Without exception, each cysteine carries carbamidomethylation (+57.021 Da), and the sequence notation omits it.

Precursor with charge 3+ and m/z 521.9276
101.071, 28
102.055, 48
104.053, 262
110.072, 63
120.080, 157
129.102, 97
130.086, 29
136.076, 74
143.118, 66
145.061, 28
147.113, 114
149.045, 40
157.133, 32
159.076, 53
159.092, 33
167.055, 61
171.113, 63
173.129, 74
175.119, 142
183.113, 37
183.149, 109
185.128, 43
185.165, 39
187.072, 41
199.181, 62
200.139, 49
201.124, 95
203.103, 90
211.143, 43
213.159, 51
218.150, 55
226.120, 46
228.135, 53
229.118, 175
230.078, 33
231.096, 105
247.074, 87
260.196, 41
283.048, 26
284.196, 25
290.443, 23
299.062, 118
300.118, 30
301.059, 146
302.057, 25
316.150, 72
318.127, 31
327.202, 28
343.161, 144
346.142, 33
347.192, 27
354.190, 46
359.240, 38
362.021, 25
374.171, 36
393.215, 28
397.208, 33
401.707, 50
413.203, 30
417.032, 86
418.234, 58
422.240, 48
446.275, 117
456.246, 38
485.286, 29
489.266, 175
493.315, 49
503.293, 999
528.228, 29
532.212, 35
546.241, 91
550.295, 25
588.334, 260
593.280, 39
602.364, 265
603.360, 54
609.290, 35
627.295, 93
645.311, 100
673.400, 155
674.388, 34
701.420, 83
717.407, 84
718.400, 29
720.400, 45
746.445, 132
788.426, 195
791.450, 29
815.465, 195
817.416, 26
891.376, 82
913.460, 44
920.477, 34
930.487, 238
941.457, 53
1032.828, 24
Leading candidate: TESIDVMDAVGSAIR
Confidence in the match: 99%
Also possible: none found
Mods: none
Mass error: -0.0 ppm
Intensity explained: 41%
Cleavages seen: 11 of 14
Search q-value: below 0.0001
Neutral mass: 1562.761 Da
Order taken from the database: T1-E2, I4-D5, A13-I14
Fragment annotation:
- Imm-E, 102.055
- Imm-M, 104.053
- y1, 175.119
- a2, 203.103
- int AVG, 228.135
- b2, 231.096
- b3-H2O, 300.118
- int SID, 316.150
- b3, 318.127
- int DAVG, 343.161
- int DVM, 346.142
- y3, 359.240
- b4-H2O, 413.203
- y4, 446.275
- y5-H2O, 485.286
- y5, 503.293
- b5-H2O, 528.228
- b5, 546.241
- y6, 602.364
- b6-H2O, 627.295
- b6, 645.311
- y7, 673.400
- y8, 788.426
- b8, 891.376

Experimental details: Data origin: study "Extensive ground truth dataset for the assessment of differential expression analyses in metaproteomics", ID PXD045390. The proteins were cleaved with trypsin. Acquired on Orbitrap Exploris 480 with HCD.